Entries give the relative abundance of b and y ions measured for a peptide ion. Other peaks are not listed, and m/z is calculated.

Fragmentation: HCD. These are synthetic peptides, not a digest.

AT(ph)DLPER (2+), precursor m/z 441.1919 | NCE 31
175.119 17 y1
253.058 1 b2
257.653 2 y4²⁺
304.162 4 y2
368.085 2 b3
401.214 100 y3
514.298 43 y4
629.325 23 y5

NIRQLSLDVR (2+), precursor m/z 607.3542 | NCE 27
175.119 5 y1
274.187 100 y2
384.235 2 b3
589.330 1 y5
702.414 1 y6
830.473 2 y7
940.521 89 b8
1039.589 3 b9

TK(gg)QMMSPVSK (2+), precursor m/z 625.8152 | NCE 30
147.113 23 y1
234.145 40 y2
344.193 45 b2
430.266 55 y4
472.251 19 b3
517.298 38 y5
575.291 21 y9²⁺
603.292 10 b4
648.339 26 y6
779.379 61 y7
821.364 16 b6
907.438 100 y8
1104.518 8 b9

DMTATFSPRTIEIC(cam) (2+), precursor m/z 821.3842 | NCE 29
179.048 100 y1
247.075 32 b2
292.133 32 y2
348.122 27 b3
419.159 9 b4
421.175 2 y3
520.207 9 b5
675.822 2 b12²⁺
732.364 1 b13²⁺
791.408 3 y6
888.461 48 y7
975.493 60 y8
1007.461 2 b9
1108.509 2 b10
1122.561 51 y9
1221.593 9 b11
1223.609 48 y10
1294.646 21 y11
1350.636 39 b12
1395.694 9 y12
1463.720 17 b13

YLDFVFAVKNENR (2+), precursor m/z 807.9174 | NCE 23
175.119 24 y1
277.155 14 b2
289.162 38 y2
392.182 30 b3
489.262 15 y8²⁺
532.247 25 y4
539.250 19 b4
612.330 41 y10²⁺
638.318 23 b5
660.342 53 y5
669.844 44 y11²⁺
726.386 9 y12²⁺
759.411 34 y6
830.448 53 y7
856.424 16 b7
955.492 14 b8
977.516 100 y8
1076.585 27 y9
1223.653 9 y10
1338.680 15 y11

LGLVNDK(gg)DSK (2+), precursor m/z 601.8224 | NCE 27
147.113 6 y1
171.113 12 b2
234.145 22 y2
284.197 42 b3
349.172 5 y3
383.265 8 b4
410.693 2 y6²⁺
460.228 11 y7²⁺
497.308 1 b5
516.770 22 y8²⁺
545.280 27 y9²⁺
591.310 13 y4
612.335 3 b6
706.337 17 y5
820.380 100 y6
854.473 2 b7
919.448 58 y7
969.500 11 b8
1032.532 10 y8
1056.532 2 b9
1089.553 22 y9

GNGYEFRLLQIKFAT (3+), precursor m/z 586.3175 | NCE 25
120.066 12 y1
172.072 28 b2
191.103 2 y2
229.093 9 b3
338.171 3 y3
354.208 3 y6²⁺
392.156 3 b4
410.750 1 y7²⁺
466.266 11 y4
469.230 2 b8²⁺
525.772 2 b9²⁺
545.343 13 y9²⁺
579.350 20 y5
589.801 2 b10²⁺
618.877 49 y10²⁺
683.398 100 y11²⁺
707.409 24 y6
764.930 27 y12²⁺
793.440 81 y13²⁺
819.444 3 b14²⁺
820.493 5 y7
824.369 1 b7
933.577 2 y8
937.453 2 b8

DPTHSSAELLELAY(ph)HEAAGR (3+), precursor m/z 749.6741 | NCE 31
374.215 16 y4
442.177 21 y7²⁺
469.714 19 b9²⁺
477.695 18 y8²⁺
503.257 46 y5
526.256 14 b10²⁺
534.237 54 y9²⁺
590.778 18 b11²⁺
598.758 14 y10²⁺
640.316 61 y6
825.337 44 b8
855.398 49 y15²⁺
883.346 60 y7
898.914 100 y16²⁺
938.421 46 b9
954.383 93 y8
967.444 81 y17²⁺
1180.548 16 b11

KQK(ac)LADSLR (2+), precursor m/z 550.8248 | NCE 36
175.119 31 y1
257.161 11 b2
288.203 6 y2
375.235 63 y3
427.266 8 b3
486.777 1 y8²⁺
490.262 15 y4
540.350 3 b4
561.299 47 y5
611.388 1 b5
674.383 70 y6
726.414 6 b6
813.446 1 b7
844.489 100 y7
972.547 65 y8

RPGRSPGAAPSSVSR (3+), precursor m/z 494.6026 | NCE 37
175.119 34 y1
234.146 21 b4²⁺
254.161 2 b2
262.151 4 y2
277.662 8 b5²⁺
311.183 7 b3
316.672 31 y6²⁺
352.190 2 y7²⁺
354.699 2 b7²⁺
361.219 3 y3
390.217 5 b8²⁺
425.736 14 b9²⁺
448.251 13 y4
467.284 3 b4
474.262 2 b10²⁺
517.778 10 b11²⁺
535.283 35 y5
561.294 37 b12²⁺
610.828 11 b13²⁺
614.823 6 y13²⁺
632.336 83 y6
654.344 17 b14²⁺
663.350 100 y14²⁺
703.373 25 y7
774.410 7 y8
831.432 9 y9
928.485 28 y10
1015.517 10 y11

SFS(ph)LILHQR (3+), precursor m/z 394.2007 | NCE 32
175.119 20 y1
220.622 17 y3²⁺
235.108 21 b2
277.164 20 y4²⁺
303.178 31 y2
333.706 14 y5²⁺
390.248 5 y6²⁺
440.236 62 y3
553.320 100 y4
666.405 31 y5
779.489 4 y6